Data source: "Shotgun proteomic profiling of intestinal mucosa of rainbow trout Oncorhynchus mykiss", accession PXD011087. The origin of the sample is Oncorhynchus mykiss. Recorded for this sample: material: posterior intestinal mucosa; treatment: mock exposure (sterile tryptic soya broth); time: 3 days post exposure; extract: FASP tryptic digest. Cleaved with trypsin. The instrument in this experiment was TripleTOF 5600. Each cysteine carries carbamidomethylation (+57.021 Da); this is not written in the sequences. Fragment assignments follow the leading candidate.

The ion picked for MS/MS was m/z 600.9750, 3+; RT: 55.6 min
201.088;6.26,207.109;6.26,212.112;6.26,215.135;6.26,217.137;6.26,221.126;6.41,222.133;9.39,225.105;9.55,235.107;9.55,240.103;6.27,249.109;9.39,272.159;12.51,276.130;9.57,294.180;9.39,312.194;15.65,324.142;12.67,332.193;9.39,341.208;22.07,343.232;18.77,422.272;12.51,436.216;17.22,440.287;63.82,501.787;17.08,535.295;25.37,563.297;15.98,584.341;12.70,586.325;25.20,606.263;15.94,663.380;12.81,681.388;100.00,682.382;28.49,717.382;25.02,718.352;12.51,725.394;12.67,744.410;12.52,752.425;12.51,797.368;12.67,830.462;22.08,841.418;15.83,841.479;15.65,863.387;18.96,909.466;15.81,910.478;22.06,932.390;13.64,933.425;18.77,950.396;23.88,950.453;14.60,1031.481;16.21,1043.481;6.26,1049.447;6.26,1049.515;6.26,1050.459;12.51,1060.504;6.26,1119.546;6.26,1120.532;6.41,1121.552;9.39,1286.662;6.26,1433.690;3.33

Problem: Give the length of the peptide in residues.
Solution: It contains 17 residues.

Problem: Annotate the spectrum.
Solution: 343.23 y(3) +PVK; 440.29 y(4) +P; 584.34 y(6) +GS; 681.39 y(7) +P; 752.43 y(8) +A; 235.11 b(2) +AY; 606.26 b(5) +FSH; 863.39 b(7) +WA; 1120.53 b(10) +SVA; 422.27 y(4)-18; 663.38 y(7)-18; 332.19 y(7)-18^2+; 932.39 b(8)-18; 1031.48 b(9)-18; 207.11 a(2); 294.18 int. PPV; 436.22 int. PGSPP

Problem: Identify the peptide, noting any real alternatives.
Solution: AYFSHWASVAPGSPPVK
Estimated confidence: firm, 99%

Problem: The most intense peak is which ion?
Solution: It is y(7) at m/z 681.388: the last 7 residues (PGSPPVK), charge 1+.